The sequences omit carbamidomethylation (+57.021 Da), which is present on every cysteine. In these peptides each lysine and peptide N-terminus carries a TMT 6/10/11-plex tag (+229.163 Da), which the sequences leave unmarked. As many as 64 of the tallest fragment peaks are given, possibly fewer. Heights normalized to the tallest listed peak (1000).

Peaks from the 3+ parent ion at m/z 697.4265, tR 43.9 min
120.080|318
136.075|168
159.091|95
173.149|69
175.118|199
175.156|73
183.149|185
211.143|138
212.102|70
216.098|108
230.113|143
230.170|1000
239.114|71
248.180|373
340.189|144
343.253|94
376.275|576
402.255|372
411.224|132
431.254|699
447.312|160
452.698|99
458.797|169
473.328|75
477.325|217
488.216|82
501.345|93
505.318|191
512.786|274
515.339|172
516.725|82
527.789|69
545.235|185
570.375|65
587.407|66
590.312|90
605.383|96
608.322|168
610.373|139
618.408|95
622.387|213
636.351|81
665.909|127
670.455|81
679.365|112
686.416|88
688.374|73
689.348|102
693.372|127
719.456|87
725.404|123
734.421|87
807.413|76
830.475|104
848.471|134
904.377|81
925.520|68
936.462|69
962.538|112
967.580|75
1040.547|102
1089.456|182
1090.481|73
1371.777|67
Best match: TKDLIVDQTIEK (prob. 50%) / TKDLLVDQTIEK (prob. 50%)
These differ only by I and L, which have the same mass.
Neutral mass: 2089.258 Da
Annotated peaks for the first candidate: y(1) = 376.28; y(2) = 505.32; y(3) = 618.41; y(4) = 719.46; y(6) = 962.54; b(3)^2 = 402.26; b(4)^2 = 458.80; b(5)^2 = 515.34; b(7)^2 = 622.39; b(8)^2 = 686.42; y(5)-17 = 830.48; cleaved tag = 230.17

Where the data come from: Taxonomy: Homo sapiens. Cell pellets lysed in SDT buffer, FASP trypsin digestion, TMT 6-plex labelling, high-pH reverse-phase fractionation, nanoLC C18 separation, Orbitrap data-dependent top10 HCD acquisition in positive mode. The sample: strain: SaOS-2; material: osteosarcoma cells; tmt mix: MST4 overexpression and empty vector control, three replicates each. The digestion used trypsin. Acquisition details: instrument Orbitrap Fusion, fragmentation HCD.